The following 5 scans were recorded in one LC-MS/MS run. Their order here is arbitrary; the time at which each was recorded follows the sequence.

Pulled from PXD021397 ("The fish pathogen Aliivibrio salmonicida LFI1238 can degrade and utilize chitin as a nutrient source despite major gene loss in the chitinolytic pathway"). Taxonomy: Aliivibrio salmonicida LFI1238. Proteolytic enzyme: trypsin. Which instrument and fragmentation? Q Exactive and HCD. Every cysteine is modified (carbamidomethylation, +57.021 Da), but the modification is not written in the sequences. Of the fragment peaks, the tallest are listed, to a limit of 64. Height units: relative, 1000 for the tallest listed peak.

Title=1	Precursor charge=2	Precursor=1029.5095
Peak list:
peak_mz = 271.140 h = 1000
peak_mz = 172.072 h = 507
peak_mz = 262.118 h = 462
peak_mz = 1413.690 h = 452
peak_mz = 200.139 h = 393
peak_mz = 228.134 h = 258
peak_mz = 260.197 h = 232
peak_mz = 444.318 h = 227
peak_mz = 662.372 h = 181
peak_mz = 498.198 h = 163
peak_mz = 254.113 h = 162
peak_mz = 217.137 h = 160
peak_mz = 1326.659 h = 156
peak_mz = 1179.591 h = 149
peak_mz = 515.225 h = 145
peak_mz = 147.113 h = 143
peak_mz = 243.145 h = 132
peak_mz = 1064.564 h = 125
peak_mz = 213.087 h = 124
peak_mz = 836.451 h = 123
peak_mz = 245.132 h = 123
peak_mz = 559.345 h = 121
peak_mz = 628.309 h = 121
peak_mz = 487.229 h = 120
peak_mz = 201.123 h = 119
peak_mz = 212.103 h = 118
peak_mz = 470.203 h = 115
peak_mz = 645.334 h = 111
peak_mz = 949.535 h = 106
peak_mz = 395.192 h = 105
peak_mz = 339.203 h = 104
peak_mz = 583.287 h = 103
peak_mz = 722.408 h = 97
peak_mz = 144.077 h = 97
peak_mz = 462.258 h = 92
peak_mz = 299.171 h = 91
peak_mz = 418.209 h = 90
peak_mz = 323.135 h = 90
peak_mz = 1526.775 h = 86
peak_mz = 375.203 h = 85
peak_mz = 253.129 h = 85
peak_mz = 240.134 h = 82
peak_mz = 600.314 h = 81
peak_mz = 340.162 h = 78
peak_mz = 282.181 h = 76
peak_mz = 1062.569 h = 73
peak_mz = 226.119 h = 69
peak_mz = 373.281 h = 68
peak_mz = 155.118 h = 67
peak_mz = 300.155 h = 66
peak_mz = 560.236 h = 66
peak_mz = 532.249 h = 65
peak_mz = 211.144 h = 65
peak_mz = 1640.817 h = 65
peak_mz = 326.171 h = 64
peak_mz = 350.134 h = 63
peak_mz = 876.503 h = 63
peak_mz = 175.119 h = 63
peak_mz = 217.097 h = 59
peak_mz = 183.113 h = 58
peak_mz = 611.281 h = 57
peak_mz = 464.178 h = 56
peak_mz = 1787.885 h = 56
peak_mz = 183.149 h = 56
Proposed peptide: NGVFNISFDDLNYDALIK (prob. 0.99)
What each peak is:
y1	147.11
y2	260.20
y3	373.28
y4	444.32
y5	559.35
y6	722.41
y7	836.45
y8	949.54
y9	1064.56
y10	1179.59
y11	1326.66
y12	1413.69
y13	1526.78
y14	1640.82
y15	1787.89
b2	172.07
b3	271.14
b4	418.21
b5	532.25
b6	645.33
b3-H2O	253.13
b3-NH3	254.11
b5-NH3	515.23
b6-NH3	628.31
a2	144.08
a3	243.15
int. IS-H2O	183.11
int. NI-CO	200.14
int. IS	201.12
int. NI	228.13
int. FN	262.12
int. DAL	300.16
int. SFD	350.13
int. FNI	375.20
int. NYDA	464.18
Retention time: 62.3 min

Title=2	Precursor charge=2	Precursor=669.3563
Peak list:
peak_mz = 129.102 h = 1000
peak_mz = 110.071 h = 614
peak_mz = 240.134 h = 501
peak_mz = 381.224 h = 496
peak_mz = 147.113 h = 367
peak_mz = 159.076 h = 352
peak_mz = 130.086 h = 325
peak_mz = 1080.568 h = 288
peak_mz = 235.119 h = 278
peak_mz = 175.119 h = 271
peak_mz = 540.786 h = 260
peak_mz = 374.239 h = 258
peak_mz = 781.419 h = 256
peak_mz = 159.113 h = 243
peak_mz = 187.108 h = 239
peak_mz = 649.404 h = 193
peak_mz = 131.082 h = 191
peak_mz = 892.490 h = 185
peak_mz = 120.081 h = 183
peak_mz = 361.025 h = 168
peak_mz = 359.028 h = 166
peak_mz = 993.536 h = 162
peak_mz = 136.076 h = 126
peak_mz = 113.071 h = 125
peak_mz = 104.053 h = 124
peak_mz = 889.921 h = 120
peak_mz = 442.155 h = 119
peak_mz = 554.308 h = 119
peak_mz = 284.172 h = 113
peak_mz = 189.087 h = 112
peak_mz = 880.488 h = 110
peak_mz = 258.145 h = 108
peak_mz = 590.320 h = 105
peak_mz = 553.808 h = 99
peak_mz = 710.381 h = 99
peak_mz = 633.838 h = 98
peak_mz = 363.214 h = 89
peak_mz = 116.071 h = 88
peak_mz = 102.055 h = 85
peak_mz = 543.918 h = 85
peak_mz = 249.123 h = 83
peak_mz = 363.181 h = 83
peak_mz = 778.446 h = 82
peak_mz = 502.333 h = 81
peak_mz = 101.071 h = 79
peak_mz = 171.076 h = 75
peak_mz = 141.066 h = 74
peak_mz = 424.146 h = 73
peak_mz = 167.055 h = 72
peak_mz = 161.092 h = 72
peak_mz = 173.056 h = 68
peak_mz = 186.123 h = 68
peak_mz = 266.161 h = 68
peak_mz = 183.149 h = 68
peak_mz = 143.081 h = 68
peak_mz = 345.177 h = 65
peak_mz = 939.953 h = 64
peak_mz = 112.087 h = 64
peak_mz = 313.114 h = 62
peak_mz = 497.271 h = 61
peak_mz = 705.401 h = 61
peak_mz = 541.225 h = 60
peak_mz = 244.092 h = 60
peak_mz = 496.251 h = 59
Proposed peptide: ASVSTNEFKGGLK (prob. 0.99)
What each peak is:
y1	147.11
y4	374.24
y5	502.33
y6	649.40
y7	778.45
y8	892.49
y9	993.54
y9²⁺	497.27
y10	1080.57
y10²⁺	540.79
y11²⁺	590.32
y12²⁺	633.84
b2	159.08
b3	258.15
b4	345.18
y1-H2O	129.10
y1-NH3	130.09
b2-H2O	141.07
b3-H2O	240.13
a2	131.08
Imm-E	102.06
Imm-F	120.08
Retention time: 17.1 min

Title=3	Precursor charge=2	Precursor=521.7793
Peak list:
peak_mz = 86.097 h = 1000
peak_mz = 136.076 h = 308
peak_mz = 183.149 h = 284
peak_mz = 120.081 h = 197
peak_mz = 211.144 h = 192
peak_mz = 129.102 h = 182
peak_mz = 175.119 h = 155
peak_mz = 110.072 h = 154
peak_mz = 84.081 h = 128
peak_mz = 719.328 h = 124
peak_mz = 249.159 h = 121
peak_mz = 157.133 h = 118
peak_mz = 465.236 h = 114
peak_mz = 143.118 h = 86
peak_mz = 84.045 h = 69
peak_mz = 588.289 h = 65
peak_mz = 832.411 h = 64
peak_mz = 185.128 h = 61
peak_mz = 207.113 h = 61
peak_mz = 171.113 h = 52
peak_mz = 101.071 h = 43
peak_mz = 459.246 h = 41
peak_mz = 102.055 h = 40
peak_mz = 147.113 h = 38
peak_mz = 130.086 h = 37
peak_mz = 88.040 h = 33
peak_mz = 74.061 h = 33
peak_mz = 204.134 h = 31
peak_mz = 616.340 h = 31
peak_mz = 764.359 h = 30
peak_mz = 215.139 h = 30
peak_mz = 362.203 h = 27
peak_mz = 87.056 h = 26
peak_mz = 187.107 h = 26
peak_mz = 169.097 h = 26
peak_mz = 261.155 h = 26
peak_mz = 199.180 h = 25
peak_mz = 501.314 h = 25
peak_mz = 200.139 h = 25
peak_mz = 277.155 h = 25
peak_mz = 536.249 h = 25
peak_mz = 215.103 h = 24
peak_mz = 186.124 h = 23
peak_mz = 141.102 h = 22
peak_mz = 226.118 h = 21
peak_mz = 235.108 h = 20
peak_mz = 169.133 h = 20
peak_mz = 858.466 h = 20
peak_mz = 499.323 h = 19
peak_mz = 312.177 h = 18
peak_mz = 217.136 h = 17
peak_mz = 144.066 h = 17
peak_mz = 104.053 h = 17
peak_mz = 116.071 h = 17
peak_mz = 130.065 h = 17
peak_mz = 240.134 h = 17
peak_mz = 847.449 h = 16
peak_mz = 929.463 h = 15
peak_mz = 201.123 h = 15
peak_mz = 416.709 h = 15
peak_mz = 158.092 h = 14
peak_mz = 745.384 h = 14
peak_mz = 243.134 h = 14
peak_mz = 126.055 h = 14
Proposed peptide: LPLMEFHR (prob. 0.99)
What each peak is:
y1	175.12
y2	312.18
y3	459.25
y4	588.29
y5	719.33
y6	832.41
y6²⁺	416.71
y7	929.46
y7²⁺	465.24
b2	211.14
y1-NH3	158.09
a2	183.15
Imm-E-H2O	84.05
Imm-L/I	86.10
Imm-E	102.06
Imm-M	104.05
Imm-H	110.07
Imm-F	120.08
Probable co-eluting peptide: AILEDGGVIR/2 at m/z 521.80, with b2 185.13, y5 501.31, y6 616.34, y7 745.38, y8 858.47
Retention time: 26.6 min

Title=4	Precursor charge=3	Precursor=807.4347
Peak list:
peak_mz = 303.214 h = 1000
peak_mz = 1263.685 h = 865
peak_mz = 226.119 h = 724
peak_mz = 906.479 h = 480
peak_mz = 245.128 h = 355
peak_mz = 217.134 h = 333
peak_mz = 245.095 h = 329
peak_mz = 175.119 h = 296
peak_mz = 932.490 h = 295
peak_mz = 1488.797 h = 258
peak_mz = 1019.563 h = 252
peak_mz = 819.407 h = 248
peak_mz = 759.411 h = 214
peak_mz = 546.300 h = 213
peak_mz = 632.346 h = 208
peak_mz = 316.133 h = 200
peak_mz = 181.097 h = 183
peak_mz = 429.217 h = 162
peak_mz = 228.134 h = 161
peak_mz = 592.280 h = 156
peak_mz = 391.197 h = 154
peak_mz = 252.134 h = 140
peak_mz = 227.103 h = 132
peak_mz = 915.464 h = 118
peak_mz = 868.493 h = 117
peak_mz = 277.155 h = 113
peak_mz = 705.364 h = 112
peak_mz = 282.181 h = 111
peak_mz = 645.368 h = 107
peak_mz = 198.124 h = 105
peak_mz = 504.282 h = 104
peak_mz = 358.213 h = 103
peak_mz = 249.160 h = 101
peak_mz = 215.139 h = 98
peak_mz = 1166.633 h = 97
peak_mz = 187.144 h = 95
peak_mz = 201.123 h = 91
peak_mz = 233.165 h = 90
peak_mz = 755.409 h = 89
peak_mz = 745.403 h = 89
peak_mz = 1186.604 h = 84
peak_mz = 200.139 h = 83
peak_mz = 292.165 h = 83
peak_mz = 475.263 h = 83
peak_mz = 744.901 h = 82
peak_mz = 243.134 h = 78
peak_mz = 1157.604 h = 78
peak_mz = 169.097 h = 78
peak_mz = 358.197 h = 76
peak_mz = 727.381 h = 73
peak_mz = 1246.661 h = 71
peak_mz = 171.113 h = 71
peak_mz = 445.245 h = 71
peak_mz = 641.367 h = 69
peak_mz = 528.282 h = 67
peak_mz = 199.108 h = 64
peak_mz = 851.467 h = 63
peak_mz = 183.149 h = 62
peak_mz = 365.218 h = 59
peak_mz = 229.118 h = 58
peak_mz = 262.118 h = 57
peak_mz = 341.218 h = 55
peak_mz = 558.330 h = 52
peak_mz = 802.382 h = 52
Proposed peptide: M(+15.99)PALYLNLPQPFIFNVAGDKR (prob. 0.99)
What each peak is:
y1	175.12
y2	303.21
y4	475.26
y5	546.30
y6	645.37
y7	759.41
y8	906.48
y9	1019.56
y10	1166.63
y11	1263.69
y11²⁺	632.35
y13	1488.80
y13²⁺	744.90
b2	245.10
b3	316.13
b4	429.22
b5	592.28
b6	705.36
b7	819.41
b8	932.49
b10	1157.60
y11-NH3	1246.66
b2-CH4SO	181.10
b3-CH4SO	252.13
b4-CH4SO	365.22
b5-CH4SO	528.28
b6-CH4SO	641.37
b7-CH4SO	755.41
b7-NH3	802.38
b8-CH4SO	868.49
b8-NH3	915.46
int. PA	169.10
int. VA	171.11
int. PQ-CO	198.12
int. LN-CO	200.14
int. PF-CO	217.13
int. PQ	226.12
int. LN	228.13
int. PF	245.13
int. LY-CO	249.16
int. FN	262.12
int. LY	277.16
int. PAL	282.18
int. LNL	341.22
int. PFI	358.21
int. YLN	391.20
int. PALY	445.25
int. LYLN	504.28
int. PALYL	558.33
y13²⁺ 13C	745.40
Retention time: 55.2 min

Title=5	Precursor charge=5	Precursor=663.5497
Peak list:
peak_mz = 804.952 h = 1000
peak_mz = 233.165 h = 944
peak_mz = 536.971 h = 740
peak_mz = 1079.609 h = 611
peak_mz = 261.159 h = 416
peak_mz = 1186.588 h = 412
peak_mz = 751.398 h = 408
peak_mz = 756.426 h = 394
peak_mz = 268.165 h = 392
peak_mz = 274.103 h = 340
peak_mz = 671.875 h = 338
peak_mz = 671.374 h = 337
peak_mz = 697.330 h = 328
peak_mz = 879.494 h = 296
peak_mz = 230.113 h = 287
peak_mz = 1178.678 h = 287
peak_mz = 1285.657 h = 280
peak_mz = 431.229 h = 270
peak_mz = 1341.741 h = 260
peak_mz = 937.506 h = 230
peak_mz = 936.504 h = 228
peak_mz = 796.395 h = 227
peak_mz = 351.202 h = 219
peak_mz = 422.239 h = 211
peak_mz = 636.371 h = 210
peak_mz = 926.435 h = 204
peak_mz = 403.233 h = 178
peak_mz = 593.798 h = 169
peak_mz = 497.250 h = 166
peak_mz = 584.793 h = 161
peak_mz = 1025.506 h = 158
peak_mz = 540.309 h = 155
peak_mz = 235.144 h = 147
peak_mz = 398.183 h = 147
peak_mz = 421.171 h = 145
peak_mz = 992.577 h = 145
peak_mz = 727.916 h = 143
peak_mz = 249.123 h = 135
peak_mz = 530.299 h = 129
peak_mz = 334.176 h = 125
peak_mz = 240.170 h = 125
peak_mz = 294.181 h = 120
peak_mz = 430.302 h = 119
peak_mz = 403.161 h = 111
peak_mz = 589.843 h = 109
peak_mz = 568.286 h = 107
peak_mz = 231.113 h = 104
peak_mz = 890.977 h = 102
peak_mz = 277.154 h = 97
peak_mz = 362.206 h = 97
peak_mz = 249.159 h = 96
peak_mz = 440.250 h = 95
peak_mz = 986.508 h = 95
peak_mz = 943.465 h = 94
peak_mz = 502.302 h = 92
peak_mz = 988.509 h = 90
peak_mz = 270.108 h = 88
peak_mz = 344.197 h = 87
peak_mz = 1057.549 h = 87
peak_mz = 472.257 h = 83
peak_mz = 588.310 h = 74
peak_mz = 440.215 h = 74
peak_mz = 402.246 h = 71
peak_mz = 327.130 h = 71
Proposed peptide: FLTQPYHVAEVFTGDPGIYVSLKDTLAGFK (prob. 0.99)
What each peak is:
y2	294.18
y3	351.20
y4	422.24
y5²⁺	268.17
y6	636.37
y7	751.40
y8	879.49
y8²⁺	440.25
y9	992.58
y10	1079.61
y10²⁺	540.31
y11	1178.68
y11²⁺	589.84
y12	1341.74
y12²⁺	671.37
y13²⁺	727.92
y14²⁺	756.43
y15²⁺	804.95
y15³⁺	536.97
y17²⁺	890.98
b2	261.16
b3	362.21
b8	986.51
b9	1057.55
b10	1186.59
b10²⁺	593.80
b11	1285.66
b27³⁺	988.51
y2-NH3	277.15
y3-NH3	334.18
b3-H2O	344.20
b4-H2O	472.26
b10-H2O²⁺	584.79
a2	233.17
int. TQ	230.11
int. FT-H2O	231.11
int. FT	249.12
int. GDP	270.11
int. TGD	274.10
int. GDPG	327.13
int. PYH	398.18
int. FTGD	421.17
int. PGIY	431.23
int. PYHV	497.25
int. PGIYV	530.30
int. PYHVA	568.29
int. PYHVAE	697.33
y12²⁺ 13C	671.88
Retention time: 56.9 min